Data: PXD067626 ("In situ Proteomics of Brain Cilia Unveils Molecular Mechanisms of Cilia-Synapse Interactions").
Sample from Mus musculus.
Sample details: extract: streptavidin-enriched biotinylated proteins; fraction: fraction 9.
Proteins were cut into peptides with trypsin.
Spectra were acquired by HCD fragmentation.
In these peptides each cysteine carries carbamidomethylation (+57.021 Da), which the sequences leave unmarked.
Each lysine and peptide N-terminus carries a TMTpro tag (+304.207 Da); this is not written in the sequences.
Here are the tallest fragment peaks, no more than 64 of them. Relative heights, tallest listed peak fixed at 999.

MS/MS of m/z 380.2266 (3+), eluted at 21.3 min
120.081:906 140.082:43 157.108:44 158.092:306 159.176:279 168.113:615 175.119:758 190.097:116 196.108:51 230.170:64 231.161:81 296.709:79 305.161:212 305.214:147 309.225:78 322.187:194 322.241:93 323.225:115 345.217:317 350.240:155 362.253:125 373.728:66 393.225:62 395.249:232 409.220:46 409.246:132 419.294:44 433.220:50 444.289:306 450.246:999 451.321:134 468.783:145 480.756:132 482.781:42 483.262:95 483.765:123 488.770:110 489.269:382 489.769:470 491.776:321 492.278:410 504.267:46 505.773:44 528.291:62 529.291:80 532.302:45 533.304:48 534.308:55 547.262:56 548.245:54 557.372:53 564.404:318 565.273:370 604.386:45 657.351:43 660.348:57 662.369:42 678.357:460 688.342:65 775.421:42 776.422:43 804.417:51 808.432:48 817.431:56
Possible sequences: {"RLDGAFR": "99%"}
Modified residues: only the fixed ones | Monoisotopic mass: 1137.6579 Da | Error: +0.0 ppm | Explained intensity: 48% | Backbone bonds with an ion: 6 of 6 | Protein's organism: Mus musculus | Observed mass: 1137.658 Da | Order not fixed by the main ion series: none
Marked peaks: 175.119 y1 | 322.187 y2 | 393.225 y3 | 450.246 y4 | 565.273 y5 | 678.357 y6 | 231.161 b1++ | 345.217 b3++ | 373.728 b4++ | 409.246 b5++ | 482.781 b6++ | 157.108 y1-H2O | 158.092 y1-NH3 | 305.161 y2-NH3 | 433.220 y4-NH3 | 547.262 y5-H2O | 548.245 y5-NH3 | 660.348 y6-H2O | 557.372 b2-NH3 | 120.081 imm(F) | 305.214 intact tag